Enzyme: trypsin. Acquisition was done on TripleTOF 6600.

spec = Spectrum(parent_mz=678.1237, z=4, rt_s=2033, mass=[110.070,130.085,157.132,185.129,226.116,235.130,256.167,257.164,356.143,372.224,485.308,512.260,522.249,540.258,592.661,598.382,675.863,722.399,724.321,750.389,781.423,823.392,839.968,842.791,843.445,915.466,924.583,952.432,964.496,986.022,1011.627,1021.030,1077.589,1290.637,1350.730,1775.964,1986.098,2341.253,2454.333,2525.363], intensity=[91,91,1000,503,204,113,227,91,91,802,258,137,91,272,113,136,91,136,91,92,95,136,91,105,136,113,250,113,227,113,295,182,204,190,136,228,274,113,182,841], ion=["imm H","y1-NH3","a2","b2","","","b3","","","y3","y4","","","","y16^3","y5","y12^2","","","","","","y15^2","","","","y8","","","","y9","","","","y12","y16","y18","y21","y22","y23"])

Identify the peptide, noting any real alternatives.
AIAIMSHPIPNTIDSHSVQVILPQK
Reliability: 0.99

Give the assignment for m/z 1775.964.
The annotation at m/z 1775.964 is y16, which stands for the last 16 residues (PNTIDSHSVQVILPQK), charge 1+.

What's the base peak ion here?
The ion a2 accounts for m/z 157.132: the first 2 residues (AI), charge 1+, minus CO.

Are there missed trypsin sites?
Zero.

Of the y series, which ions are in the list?
y3, y4, y5, y8, y9, y12, y15, y16, y18, y21, y22 and y23.